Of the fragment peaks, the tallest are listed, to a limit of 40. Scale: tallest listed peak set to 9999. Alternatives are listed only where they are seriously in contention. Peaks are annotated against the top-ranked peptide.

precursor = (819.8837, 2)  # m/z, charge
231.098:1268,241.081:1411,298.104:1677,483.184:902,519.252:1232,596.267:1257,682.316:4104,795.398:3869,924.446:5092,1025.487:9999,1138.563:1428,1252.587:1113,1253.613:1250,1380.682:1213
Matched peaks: a2 = 231.098; b2-H2O = 241.081; b3-H2O = 298.104; b5-H2O = 483.184; y4 = 519.252; b6-H2O = 596.267; y5 = 682.316; y6 = 795.398; y7 = 924.446; y8 = 1025.487; y9 = 1138.563; y12 = 1380.682
First choice: EEGANLTEIYENTR
How sure: 99%
Runners-up: nothing close
Mods: none
Formula: C68H107N19O28
Protein: Glutamyl-tRNA(Gln) amidotransferase subunit A (gatA, B8GZJ5)
Measured neutral mass: 1637.753 Da

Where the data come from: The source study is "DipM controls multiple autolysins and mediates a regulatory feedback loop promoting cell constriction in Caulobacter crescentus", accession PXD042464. The sample was taken from Caulobacter vibrioides. Recorded for this sample: strain: NA1000 derivative; material: cells; extract: anti-FLAG co-immunoprecipitation after formaldehyde crosslinking. Proteins were subjected to digestion with trypsin. Spectra were recorded on Q Exactive Plus using HCD fragmentation.